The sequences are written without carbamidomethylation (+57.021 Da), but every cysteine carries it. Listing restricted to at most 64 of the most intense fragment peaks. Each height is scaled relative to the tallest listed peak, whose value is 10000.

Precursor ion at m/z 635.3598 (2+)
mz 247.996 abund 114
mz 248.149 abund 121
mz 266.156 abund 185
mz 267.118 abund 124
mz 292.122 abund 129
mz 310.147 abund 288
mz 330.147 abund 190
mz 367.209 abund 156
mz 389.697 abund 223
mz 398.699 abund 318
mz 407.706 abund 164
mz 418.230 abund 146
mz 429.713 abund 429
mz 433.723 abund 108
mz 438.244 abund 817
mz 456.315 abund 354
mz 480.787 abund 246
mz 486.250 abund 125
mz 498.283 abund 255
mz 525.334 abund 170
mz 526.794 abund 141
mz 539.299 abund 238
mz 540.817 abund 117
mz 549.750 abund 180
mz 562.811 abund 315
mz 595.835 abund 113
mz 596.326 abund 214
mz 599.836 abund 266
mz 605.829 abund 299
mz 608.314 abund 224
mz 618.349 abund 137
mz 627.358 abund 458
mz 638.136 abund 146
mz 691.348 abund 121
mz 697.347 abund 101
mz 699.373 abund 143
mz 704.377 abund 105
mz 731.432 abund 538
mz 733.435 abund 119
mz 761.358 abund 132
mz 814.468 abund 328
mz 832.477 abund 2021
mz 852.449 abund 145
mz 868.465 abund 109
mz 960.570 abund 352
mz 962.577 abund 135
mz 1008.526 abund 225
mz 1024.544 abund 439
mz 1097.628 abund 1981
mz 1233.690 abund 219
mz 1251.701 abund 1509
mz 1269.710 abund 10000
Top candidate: ATHKTSTSPIVK
ID confidence: almost certain
Molecular formula: C55H96N16O18; Monoisotopic mass: 1268.7089 Da; Precursor error: -3.0 ppm; Bonds covered: 7 of 11; Observed mass: 1268.705 Da; Cleavage: one end was not made by the enzyme
What each peak is:
| m/z | ion |
|---|---|
| 456.315 | y4 |
| 731.432 | y7 +STS |
| 832.477 | y8 +T |
| 960.570 | y9 +K |
| 480.787 | y9^2+ |
| 1097.628 | y10 +H |
| 599.836 | y11^2+ +T |
| 310.147 | b3 +ATH |
| 438.244 | b4 +K |
| 539.299 | b5 +T |
| 407.706 | b8^2+ +STS |
| 1024.544 | b10 +PI |
| 525.334 | y5-H2O |
| 814.468 | y8-H2O |
| 540.817 | y10-NH3^2+ |
| 608.314 | b6-H2O |
| 398.699 | b8-H2O^2+ |
| 1269.710 | parent |
| 367.209 | internal THK |
| 418.230 | internal KTST |

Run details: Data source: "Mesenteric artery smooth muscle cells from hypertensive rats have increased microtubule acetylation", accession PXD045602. The sample was taken from Rattus norvegicus. Conditions of this sample: material: mesenteric artery; extract: anti-acetylated tubulin immunoprecipitation, trypsin and Glu-C digest. Protease: trypsin. Instrument | timsTOF Pro. Fragments with a clear isotope pattern were recalculated as singly charged ions.